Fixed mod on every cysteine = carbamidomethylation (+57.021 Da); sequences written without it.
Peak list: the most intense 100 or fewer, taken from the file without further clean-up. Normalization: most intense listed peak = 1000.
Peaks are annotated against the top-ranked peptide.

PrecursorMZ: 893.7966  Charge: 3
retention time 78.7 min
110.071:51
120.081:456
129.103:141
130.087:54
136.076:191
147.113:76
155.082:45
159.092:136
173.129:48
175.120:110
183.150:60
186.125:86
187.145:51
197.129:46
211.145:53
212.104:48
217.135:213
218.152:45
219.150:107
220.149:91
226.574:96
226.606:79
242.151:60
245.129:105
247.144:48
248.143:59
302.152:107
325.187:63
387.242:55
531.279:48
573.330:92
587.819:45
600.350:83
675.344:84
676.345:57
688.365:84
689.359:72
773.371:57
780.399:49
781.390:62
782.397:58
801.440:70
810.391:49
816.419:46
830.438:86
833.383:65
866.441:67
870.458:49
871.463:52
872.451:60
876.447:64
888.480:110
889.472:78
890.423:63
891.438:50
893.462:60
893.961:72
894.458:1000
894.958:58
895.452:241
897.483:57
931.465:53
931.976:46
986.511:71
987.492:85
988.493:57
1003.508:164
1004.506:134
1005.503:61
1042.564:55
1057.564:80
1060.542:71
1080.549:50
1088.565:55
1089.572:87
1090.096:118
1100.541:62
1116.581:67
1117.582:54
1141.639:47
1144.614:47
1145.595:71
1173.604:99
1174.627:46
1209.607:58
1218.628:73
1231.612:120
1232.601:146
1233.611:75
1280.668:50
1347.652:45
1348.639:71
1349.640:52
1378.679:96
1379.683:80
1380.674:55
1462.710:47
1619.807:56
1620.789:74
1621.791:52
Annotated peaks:
mz,ion
147.113,y1+
218.152,y2+
573.330,y5+
688.365,y6+
801.440,y7+
888.480,y8+
1003.508,y9+
1116.581,y10+
1231.612,y11+
1378.679,y12+
1619.807,y14+
245.129,b2+
302.152,b3+
600.350,b6+
897.483,b9+
1060.542,b10+
129.103,y1-H2O+
130.087,y1-NH3+
870.458,y8-H2O+
871.463,y8-NH3+
1209.607,y22-NH3++
830.438,b15-NH3++
931.465,b17-NH3++
987.492,b18-H2O++
217.135,a2+
120.081,Imm-F
136.076,Imm-Y
1004.506,y9+ isotope
1005.503,y9+ 2nd isotope
1117.582,y10+ isotope
1379.683,y12+ isotope
Putative peptide: PFGLGKPAEYLQFDLDSLDQNLAK
Certainty: about even, 50%
Close rivals: PFGLGKPAEYLQFDIDSLDQNLAK [about even, 50%]

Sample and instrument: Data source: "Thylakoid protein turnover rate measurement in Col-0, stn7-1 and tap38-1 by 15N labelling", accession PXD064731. Species sampled: Arabidopsis thaliana. Sample details: strain: Col-0; genotype: wild type; treatment: 15N metabolic labelling. Enzyme: trypsin. Instrument used: Orbitrap Exploris 240. Fragmentation used: HCD.